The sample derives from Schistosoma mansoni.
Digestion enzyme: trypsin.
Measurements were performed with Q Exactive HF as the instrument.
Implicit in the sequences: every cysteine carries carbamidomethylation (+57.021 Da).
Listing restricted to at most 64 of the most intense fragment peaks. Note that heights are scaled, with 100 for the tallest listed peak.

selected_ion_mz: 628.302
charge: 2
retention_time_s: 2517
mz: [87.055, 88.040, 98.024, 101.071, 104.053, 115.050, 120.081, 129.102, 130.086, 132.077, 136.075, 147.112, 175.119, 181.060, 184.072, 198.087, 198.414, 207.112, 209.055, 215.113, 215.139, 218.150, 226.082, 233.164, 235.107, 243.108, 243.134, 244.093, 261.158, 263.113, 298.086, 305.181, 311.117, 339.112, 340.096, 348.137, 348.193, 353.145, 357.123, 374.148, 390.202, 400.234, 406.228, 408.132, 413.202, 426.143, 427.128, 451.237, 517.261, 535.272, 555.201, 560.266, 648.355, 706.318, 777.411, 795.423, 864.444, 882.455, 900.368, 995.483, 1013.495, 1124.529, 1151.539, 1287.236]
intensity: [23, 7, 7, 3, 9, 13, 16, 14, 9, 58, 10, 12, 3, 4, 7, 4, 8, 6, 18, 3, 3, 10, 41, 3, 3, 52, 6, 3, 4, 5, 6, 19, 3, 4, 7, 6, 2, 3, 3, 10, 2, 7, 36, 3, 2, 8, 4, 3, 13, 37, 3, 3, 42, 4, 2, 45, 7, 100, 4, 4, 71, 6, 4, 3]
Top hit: NQMSFIETSAK
Match confidence: confident, 99%
Modified residues: none; Monoisotopic mass: 1254.5914 Da; Bonds covered: 9 of 10; Protein: Putative rab15, 13, 10, 1, 35, 5, and (A0A3Q0KV72); Species: Schistosoma mansoni
Identified fragments:
a1 87.055
imm Q 101.071
imm M 104.053
imm F 120.081
y1-18 129.102
y1-17 130.086
y1 147.112
int(SF-28) 207.112
a2 215.113
int(IE-28) 215.139
y2 218.150
b2-17 226.082
int(FI-28) 233.164
int(SF) 235.107
b2 243.108
int(IE) 243.134
int(FI) 261.158
y3 305.181
int(SFI) 348.193
b3-17 357.123
b3 374.148
int(FIE) 390.202
y4 406.228
y5-18 517.261
y5 535.272
y6 648.355
y7-18 777.411
y7 795.423
y8-18 864.444
y8 882.455
y9-18 995.483
y9 1013.495
y10-17 1124.529